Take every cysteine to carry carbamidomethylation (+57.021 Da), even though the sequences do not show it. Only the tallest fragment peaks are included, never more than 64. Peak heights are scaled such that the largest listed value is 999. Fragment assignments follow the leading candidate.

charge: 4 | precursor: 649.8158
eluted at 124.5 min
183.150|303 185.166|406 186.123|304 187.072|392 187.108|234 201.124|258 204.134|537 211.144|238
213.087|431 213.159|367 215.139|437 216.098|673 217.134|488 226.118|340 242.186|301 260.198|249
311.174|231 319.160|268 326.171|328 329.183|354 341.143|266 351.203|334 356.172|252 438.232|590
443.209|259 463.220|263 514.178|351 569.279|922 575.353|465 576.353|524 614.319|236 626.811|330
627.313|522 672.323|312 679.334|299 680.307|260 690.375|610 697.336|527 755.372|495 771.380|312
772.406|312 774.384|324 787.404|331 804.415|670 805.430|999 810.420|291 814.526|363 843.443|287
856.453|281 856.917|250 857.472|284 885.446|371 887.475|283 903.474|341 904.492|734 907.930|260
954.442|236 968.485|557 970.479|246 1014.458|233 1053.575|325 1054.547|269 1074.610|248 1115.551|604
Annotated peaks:
* 351.203 = y3 +GFK
* 438.232 = y4 +S
* 569.279 = y5 +M
* 697.336 = y6 +Q
* 810.420 = y7 +I
* 968.485 = y9 +SA
* 1115.551 = y10 +F
* 626.811 = y11++ +H
* 856.917 = y15++
* 242.186 = b2 +IK
* 679.334 = y6-H2O
* 680.307 = y6-NH3
* 356.172 = int FAH
* 514.178 = int PDDGE
Ranked matches:
  IKPDDGEEELFAHFSAIQMSGFK (prob. 0.98)
Modifications: none | Molecular formula: C117H174N28O37S | Calculated mass: 2595.2315 Da | Bond coverage: 10 of 22 | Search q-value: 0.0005 | Protein match: Cold shock-like protein CspA (cspE, Q1LJA9) | Position in protein: 18-40 | Protein's organism: Cupriavidus metallidurans | Measured neutral mass: 2595.234 Da | Order taken from the database: I1-K2, P3-E8, E9-A12, S15-A16, G21-K23

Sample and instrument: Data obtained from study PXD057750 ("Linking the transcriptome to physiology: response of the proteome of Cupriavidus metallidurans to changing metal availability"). Sample source (organism): Cupriavidus metallidurans CH34. Recorded for this sample: medium: Tris-buffered mineral salt medium with sodium gluconate. Protease for the digest: trypsin. Acquisition: HCD on Orbitrap Exploris 480.